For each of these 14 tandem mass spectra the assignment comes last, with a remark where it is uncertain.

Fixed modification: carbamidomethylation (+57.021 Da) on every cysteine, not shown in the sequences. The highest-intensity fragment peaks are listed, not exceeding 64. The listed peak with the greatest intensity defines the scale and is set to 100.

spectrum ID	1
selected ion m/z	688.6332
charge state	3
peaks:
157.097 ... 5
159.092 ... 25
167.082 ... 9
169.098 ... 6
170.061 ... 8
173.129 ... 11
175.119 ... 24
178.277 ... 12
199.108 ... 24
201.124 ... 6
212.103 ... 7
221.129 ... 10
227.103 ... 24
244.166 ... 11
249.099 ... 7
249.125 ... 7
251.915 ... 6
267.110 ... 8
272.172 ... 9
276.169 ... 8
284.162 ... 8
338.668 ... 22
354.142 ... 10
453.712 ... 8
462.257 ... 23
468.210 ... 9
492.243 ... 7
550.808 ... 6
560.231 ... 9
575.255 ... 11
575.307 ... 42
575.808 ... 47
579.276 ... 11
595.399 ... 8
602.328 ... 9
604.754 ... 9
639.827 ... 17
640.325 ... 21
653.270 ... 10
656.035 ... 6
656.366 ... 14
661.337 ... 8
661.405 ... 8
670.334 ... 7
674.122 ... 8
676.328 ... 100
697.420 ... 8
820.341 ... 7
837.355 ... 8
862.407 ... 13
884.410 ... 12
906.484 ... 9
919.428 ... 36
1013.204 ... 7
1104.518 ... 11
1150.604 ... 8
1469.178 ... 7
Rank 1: EHSPYGPS[Phospho]PLGWPSSETR (strong, 85%); else EHS[Phospho]PYGPSPLGWPSSETR (very weak, 10%)
Calculated monoisotopic mass: 2062.8786 Da
What each peak is (first sequence):
y1	175.119
y2	276.169
y4	492.243
y5	579.276
y6	676.328
y6^2	338.668
y7	862.407
y8	919.428
b2	267.110
b3	354.142
b2-18	249.099
b6-18	653.270
b8-98	837.355
b11-98	1104.518
Imm-W	159.092

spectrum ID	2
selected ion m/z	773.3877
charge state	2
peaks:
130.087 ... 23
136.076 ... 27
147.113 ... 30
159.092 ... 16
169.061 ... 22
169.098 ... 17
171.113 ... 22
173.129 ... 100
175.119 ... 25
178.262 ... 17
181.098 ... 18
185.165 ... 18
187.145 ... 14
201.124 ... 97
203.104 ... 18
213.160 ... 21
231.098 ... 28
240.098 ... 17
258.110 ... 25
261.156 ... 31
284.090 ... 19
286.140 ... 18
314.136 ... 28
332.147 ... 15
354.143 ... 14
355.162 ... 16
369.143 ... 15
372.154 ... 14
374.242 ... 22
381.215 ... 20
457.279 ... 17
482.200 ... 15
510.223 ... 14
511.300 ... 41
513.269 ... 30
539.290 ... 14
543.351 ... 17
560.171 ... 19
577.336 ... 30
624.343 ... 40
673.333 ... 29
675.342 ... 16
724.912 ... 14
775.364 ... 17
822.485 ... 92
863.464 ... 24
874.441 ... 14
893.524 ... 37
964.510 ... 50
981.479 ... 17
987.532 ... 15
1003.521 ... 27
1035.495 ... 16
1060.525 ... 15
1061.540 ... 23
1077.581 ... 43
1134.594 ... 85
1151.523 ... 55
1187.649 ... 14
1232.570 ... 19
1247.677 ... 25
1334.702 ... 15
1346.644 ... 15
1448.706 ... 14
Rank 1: SLLGDS[Phospho]APTLHLNK (very strong, 99%)
Calculated monoisotopic mass: 1544.7600 Da
What each peak is:
y1	147.113
y2	261.156
y3	374.242
y4	511.300
y7	822.485
y8	893.524
y9	1060.525
y11	1232.570
y12^2	673.333
b2	201.124
y1-17	130.087
y10-98	1077.581
y10-98^2	539.290
y11-98	1134.594
y12-98	1247.677
y12-98^2	624.343
b12-98	1187.649
a2	173.129
AP internal	169.098
LG internal	171.113
LGD internal	286.140

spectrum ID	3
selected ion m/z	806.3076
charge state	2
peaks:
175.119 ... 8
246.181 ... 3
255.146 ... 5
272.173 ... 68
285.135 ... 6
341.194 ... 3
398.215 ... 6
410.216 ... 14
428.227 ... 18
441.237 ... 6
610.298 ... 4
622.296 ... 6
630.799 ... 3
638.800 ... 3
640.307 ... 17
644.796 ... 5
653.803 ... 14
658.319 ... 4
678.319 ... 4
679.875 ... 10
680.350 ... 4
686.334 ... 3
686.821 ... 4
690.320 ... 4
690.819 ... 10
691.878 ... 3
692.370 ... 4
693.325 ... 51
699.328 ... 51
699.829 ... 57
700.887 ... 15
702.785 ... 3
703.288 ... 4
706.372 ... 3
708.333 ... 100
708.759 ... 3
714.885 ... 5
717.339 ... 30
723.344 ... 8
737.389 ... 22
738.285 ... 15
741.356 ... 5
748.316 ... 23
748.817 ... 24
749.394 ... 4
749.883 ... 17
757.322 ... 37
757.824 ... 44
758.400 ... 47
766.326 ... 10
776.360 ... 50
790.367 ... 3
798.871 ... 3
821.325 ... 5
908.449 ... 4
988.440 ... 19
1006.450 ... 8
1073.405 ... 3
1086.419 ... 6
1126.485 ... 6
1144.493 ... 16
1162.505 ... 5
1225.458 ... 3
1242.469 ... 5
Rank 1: HFRHDT[Phospho]PDSS[Phospho]PR (strong, 95%)
Calculated monoisotopic mass: 1610.6028 Da
What each peak is:
y1	175.119
y2	272.173
y6	738.285
b2	285.135
b3	441.237
b5	693.325
b8	1086.419
y2-17	255.146
y3-98	341.194
y4-98	428.227
y6-98	640.307
y7-98	821.325
y9-98	1073.405
b6-98	776.360
b8-98	988.440
b10-98	1242.469
prec-98^2	757.322
prec-98^2 isotope	757.824

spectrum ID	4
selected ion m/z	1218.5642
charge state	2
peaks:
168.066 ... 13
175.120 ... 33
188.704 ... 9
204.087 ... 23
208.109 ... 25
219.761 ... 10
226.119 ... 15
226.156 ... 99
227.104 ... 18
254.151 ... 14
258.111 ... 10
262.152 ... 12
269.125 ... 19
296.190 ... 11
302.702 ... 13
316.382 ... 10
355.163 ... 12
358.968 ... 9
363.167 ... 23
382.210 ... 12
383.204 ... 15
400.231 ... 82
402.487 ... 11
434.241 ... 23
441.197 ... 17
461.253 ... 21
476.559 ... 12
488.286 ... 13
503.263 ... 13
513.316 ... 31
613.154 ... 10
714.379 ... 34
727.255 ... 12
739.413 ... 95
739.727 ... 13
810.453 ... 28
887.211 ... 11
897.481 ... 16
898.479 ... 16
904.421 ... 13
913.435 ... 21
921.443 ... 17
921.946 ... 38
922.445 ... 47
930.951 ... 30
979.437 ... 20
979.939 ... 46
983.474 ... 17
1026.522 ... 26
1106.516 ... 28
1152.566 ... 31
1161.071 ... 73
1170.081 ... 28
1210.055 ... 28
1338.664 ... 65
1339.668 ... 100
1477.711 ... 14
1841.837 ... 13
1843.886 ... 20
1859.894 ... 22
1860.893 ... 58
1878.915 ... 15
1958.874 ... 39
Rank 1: QPPGVPNGPSS[Phospho]PTNESAPELPQR (moderate, 70%); else QPPGVPNGPS[Phospho]SPTNESAPELPQR (very weak, 20%)
What each peak is (first sequence):
y1	175.120
y3	400.231
y4	513.316
y6	739.413
y7	810.453
y8	897.481
y9	1026.522
y12	1338.664
y18^2	979.437
b2	226.119
y3-17	383.204
y18-98	1859.894
b2-18	208.109
b4-17	363.167
b5-18	461.253
prec-17^2	1210.055
PGV internal	254.151
PNG internal	269.125
y8 isotope	898.479
y18^2 isotope	979.939
y12 isotope	1339.668

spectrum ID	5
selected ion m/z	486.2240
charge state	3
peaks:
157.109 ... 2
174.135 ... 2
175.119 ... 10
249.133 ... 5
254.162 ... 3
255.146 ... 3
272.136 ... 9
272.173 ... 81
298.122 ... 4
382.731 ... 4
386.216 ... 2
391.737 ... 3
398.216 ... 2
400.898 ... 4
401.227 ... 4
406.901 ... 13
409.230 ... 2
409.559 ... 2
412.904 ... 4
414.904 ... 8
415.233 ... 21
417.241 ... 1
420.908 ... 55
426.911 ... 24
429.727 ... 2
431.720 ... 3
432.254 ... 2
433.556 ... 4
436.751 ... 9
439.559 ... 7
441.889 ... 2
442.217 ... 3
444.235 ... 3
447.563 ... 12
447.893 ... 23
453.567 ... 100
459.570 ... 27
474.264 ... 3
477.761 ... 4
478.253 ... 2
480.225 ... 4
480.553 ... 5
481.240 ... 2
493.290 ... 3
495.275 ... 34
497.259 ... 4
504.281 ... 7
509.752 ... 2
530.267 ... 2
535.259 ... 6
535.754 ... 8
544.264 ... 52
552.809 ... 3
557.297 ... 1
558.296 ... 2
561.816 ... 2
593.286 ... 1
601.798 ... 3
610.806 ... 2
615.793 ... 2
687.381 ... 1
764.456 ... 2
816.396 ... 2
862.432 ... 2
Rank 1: RDRS[Phospho]PIRGS[Phospho]PR (very strong, 99%)
Calculated monoisotopic mass: 1455.6497 Da
What each peak is:
y1	175.119
y2	272.173
y7	862.432
y7^2	431.720
b2	272.136
b4^2	298.122
b7^2	481.240
b8^2	509.752
y1-18	157.109
y2-18	254.162
y2-17	255.146
y4-98	398.216
y7-98	764.456
y7-98^2	382.731
y10-98^2	601.798
b4-98	497.259
b4-98^2	249.133
b7-98^2	432.254
b9-98^2	544.264
prec-98^3	453.567
prec-18^3	480.225
prec-17^3	480.553

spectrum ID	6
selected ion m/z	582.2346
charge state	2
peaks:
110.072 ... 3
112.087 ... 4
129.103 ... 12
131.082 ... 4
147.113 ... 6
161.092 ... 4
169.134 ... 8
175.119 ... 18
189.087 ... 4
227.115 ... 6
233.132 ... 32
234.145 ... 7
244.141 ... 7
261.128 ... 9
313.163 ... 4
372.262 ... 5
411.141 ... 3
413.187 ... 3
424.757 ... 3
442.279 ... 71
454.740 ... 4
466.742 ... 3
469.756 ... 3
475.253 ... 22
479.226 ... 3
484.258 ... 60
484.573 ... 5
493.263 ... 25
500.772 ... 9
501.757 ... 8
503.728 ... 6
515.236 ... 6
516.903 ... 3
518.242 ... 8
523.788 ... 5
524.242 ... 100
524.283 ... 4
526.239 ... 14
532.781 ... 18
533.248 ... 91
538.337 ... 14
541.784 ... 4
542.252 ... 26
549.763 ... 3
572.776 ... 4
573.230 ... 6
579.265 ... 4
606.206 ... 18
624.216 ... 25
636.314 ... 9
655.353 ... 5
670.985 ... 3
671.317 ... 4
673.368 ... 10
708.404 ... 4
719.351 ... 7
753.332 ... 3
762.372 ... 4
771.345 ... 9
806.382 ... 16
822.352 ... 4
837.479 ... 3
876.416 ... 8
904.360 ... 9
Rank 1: no peptide assigned

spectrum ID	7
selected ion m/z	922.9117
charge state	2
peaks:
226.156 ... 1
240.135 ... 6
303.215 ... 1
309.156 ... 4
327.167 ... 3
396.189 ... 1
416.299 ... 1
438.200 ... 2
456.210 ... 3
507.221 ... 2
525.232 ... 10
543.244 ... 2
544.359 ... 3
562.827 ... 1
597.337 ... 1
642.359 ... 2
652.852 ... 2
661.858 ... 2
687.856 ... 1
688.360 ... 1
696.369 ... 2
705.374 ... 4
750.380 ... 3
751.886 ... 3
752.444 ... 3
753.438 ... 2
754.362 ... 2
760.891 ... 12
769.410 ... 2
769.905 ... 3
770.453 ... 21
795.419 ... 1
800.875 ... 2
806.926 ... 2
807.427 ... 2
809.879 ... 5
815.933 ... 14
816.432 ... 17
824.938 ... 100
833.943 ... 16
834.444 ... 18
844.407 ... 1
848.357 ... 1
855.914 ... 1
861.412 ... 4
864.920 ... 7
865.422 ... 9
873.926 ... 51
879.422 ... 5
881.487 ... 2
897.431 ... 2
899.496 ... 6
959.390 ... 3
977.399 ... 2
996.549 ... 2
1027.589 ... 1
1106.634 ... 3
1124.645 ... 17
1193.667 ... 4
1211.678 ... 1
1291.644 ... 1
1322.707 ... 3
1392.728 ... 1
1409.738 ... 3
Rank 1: [Acetyl]-S[Phospho]KSES[Phospho]PKEPEQLRK (very strong, 99%)
Calculated monoisotopic mass: 1843.8118 Da
What each peak is:
y2	303.215
y3	416.299
y4	544.359
y6	770.453
y7	899.496
y8	1027.589
y9	1124.645
y9^2	562.827
y10	1291.644
y12^2	754.362
y6-18	752.444
y7-18	881.487
y9-18	1106.634
y10-98	1193.667
y10-98^2	597.337
y11-98	1322.707
y11-98^2	661.858
y12-98	1409.738
y12-98^2	705.374
b2-98	240.135
b3-98	327.167
b4-98	456.210
b7-98	848.357
b8-98	977.399
b13-98^2	800.875
prec-98^2	873.926
y6-18 isotope	753.438

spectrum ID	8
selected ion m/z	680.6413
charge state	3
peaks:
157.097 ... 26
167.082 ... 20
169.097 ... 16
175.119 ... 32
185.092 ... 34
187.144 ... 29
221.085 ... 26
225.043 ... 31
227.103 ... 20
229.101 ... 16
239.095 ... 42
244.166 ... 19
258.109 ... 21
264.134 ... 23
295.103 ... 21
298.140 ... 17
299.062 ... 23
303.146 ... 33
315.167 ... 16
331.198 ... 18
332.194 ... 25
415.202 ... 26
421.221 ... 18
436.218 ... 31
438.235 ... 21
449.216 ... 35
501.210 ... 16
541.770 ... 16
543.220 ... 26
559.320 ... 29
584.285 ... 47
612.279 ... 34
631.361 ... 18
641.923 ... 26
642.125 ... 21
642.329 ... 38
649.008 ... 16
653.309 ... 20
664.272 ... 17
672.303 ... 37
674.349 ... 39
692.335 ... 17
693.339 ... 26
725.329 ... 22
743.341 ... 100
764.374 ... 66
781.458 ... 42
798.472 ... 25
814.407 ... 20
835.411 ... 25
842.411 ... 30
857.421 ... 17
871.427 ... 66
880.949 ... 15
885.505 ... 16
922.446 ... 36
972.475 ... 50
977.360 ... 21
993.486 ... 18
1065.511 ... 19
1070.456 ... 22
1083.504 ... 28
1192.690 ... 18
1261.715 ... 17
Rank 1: SPMVEQAVQTGS[Phospho]ADNLNAK (very strong, 99%)
Calculated monoisotopic mass: 2038.9031 Da
What each peak is:
y3	332.194
y5	559.320
y6	674.349
y10	1070.456
b2	185.092
b4	415.202
b6	672.303
b7	743.341
b8	842.411
y3-17	315.167
y8-98	814.407
y9-98	871.427
y9-98^2	436.218
y10-98	972.475
y15-98^2	764.374
b2-18	167.082
b7-18	725.329
a2	157.097

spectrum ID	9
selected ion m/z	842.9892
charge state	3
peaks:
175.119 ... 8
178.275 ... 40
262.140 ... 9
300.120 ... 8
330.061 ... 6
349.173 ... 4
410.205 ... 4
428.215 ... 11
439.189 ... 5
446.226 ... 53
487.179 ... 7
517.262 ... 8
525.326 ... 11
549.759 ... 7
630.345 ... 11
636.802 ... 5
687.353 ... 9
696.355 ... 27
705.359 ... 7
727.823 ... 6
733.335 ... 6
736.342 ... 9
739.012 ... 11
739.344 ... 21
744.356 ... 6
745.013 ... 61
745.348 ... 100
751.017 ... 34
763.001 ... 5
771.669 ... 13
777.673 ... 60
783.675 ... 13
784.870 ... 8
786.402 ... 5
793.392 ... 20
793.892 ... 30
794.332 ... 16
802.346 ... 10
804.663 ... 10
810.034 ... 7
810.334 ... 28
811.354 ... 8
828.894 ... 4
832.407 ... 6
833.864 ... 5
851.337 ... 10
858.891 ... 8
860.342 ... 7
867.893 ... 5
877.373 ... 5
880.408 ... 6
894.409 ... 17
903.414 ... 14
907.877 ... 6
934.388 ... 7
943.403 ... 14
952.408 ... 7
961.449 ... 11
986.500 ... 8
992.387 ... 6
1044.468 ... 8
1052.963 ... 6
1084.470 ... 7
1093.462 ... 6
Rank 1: RQRGS[Phospho]ET[Phospho]GS[Phospho]ETHESDLAPSDK (weak, 60%); else RQRGS[Phospho]ET[Phospho]GSET[Phospho]HESDLAPSDK (very weak, 30%)
What each peak is (first sequence):
y2	262.140
y3	349.173
y4	446.226
y5	517.262
y6	630.345
y8	832.407
y9	961.449
y10^2	549.759
b6	794.332
y4-18	428.215
y14-98^2	727.823
b6-98	696.355
b7-98	877.373
b7-98^2	439.189
b8-98	934.388
b17-98^2	992.387
prec-98^3	810.334
PSD internal	300.120

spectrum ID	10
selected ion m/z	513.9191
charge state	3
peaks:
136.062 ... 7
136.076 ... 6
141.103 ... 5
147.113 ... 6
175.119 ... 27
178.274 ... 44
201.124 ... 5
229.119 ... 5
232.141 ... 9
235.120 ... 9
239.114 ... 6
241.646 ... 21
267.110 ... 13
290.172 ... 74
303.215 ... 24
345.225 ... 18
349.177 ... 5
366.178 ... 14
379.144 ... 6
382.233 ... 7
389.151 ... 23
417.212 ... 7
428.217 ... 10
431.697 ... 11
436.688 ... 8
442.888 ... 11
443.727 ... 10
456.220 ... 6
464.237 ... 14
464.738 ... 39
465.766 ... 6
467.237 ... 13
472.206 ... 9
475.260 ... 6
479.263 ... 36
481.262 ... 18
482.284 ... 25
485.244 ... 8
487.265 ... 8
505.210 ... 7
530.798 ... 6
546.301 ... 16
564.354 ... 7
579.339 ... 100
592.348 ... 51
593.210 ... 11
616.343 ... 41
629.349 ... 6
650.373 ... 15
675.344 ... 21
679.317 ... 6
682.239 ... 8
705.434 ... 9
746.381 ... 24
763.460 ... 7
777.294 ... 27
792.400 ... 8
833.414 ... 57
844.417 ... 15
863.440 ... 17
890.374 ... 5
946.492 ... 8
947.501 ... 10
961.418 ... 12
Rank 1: SPGRS[Phospho]PDLAPHLGR (moderate, 75%); else S[Phospho]PGRSPDLAPHLGR (very weak, 20%)
What each peak is (first sequence):
y1	175.119
y2	232.141
y3	345.225
y4	482.284
y4^2	241.646
y5	579.339
y5^2	290.172
y6	650.373
y7	763.460
y7^2	382.233
b7	777.294
b7^2	389.151
b8	890.374
b9	961.418
y9-18^2	479.263
y12-98^2	629.349
b5-98	467.237
b7-98	679.317
b8-98	792.400
b8-18^2	436.688
b9-98	863.440
b9-18^2	472.206
prec-98^3	481.262
DL-28 internal	201.124
DL internal	229.119
PH internal	235.120

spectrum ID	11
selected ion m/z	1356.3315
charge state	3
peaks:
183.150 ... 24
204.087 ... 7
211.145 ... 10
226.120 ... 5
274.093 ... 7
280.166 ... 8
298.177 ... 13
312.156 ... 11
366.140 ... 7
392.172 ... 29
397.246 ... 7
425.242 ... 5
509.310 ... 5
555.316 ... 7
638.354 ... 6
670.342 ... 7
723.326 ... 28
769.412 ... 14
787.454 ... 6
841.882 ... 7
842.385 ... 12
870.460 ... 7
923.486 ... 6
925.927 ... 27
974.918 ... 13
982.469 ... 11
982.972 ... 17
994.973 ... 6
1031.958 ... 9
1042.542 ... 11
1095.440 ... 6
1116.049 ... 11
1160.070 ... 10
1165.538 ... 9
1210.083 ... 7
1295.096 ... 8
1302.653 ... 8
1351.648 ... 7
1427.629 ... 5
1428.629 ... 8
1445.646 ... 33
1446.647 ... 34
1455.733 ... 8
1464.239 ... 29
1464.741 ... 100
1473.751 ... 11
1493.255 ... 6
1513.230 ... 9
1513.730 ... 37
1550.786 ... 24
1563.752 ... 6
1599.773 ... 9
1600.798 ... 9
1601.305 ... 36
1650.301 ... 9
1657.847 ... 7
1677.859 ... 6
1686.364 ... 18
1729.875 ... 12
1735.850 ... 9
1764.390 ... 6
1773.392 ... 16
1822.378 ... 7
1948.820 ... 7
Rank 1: not identified

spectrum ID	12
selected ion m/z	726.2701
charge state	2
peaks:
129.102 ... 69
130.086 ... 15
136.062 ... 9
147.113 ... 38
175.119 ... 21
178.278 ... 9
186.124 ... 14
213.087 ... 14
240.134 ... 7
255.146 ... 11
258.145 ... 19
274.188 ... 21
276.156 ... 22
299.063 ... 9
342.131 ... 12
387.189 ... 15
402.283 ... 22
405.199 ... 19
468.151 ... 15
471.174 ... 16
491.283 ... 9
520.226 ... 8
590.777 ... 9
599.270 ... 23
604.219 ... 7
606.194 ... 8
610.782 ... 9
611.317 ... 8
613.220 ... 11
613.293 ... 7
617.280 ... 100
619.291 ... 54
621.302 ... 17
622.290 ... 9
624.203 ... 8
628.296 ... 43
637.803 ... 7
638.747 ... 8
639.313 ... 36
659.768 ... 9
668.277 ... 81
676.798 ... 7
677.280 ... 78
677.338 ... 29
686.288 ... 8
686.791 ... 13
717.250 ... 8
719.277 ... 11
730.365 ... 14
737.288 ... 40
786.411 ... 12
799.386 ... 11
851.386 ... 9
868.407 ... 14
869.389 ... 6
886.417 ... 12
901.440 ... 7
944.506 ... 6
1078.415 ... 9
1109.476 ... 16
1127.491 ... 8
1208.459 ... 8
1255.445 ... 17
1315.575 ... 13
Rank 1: KGS[Phospho]DSS[Phospho]IPDEEK (moderate, 75%); else KGS[Phospho]DS[Phospho]SIPDEEK (very weak, 20%)
What each peak is (first sequence):
y1	147.113
y2	276.156
y3	405.199
y4	520.226
y5	617.280
y6	730.365
b2	186.124
b4	468.151
y1-18	129.102
y1-17	130.086
y2-18	258.145
y3-18	387.189
y5-18	599.270
y7-98	799.386
y8-98	886.417
b3-98	255.146
b6-98	624.203
b7-98	737.288
b10-98	1078.415
prec-98^2	677.280
PD internal	213.087
PDE internal	342.131
PDEE internal	471.174

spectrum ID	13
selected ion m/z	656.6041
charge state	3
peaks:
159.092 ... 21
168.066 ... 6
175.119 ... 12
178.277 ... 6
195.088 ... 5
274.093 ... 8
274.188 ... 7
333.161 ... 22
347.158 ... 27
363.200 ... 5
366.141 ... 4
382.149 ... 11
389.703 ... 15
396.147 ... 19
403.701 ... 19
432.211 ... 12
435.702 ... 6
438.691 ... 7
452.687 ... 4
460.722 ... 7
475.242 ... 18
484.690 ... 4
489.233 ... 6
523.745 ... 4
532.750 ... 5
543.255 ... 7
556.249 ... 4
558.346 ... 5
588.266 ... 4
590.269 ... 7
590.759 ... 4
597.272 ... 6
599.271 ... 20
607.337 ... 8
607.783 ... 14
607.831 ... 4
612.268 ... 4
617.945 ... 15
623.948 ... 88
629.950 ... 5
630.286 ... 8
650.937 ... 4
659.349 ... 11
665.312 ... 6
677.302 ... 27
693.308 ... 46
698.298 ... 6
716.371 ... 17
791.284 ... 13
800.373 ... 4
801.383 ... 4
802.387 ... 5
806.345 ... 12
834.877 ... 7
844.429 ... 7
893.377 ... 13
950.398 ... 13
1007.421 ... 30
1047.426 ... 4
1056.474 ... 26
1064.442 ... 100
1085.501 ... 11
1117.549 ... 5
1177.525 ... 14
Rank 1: SNS[Phospho]REHLGGGSESDNWR (moderate, 80%); else S[Phospho]NSREHLGGGSESDNWR (very weak, 20%)
What each peak is (first sequence):
y1	175.119
y3	475.242
y4	590.269
y5	677.302
y6	806.345
y7	893.377
y8	950.398
y9	1007.421
y10	1064.442
y11	1177.525
y14^2	800.373
b6	791.284
b6^2	396.147
b7^2	452.687
y15-98^2	834.877
b5-98	556.249
b6-98	693.308
b6-98^2	347.158
b7-98^2	403.701
b8-98^2	432.211
b9-98^2	460.722
b10-98^2	489.233
b11-98^2	532.750
b12-98^2	597.272
b14-98^2	698.298
prec-98^3	623.948
prec-17^3	650.937
Imm-W	159.092

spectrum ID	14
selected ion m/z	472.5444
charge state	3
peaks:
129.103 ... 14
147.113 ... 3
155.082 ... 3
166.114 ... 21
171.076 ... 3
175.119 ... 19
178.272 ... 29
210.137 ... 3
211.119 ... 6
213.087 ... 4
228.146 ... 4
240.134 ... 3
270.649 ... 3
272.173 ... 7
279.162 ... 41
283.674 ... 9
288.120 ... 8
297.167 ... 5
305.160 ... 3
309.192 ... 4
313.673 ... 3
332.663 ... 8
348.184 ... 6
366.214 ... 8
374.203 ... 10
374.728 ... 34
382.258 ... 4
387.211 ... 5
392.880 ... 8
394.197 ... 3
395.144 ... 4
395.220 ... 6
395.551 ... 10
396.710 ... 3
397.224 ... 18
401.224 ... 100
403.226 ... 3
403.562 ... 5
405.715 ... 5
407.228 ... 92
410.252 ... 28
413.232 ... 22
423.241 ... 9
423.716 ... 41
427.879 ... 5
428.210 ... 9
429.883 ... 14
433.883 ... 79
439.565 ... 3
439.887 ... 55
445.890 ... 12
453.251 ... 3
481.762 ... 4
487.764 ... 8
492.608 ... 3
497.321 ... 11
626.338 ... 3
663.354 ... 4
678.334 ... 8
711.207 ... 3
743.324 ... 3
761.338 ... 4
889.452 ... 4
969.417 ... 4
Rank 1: ARS[Phospho]LPSS[Phospho]PERR (strong, 95%)
Calculated monoisotopic mass: 1414.6119 Da
What each peak is:
y1	175.119
y2^2	166.114
y4^2	279.162
b2	228.146
b3	395.144
y4-17^2	270.649
y5-98	626.338
y5-98^2	313.673
y7-98^2	405.715
b2-18	210.137
b2-17	211.119
b3-98	297.167
b4-98	410.252
b7-98	761.338
prec-98^3	439.887

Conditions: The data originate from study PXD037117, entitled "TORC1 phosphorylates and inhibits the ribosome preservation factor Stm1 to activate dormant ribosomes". The study covers Saccharomyces cerevisiae and Homo sapiens. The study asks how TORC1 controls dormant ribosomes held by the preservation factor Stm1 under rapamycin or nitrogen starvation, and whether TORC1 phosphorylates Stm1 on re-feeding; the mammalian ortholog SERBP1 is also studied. The data come from Orbitrap Fusion Lumos.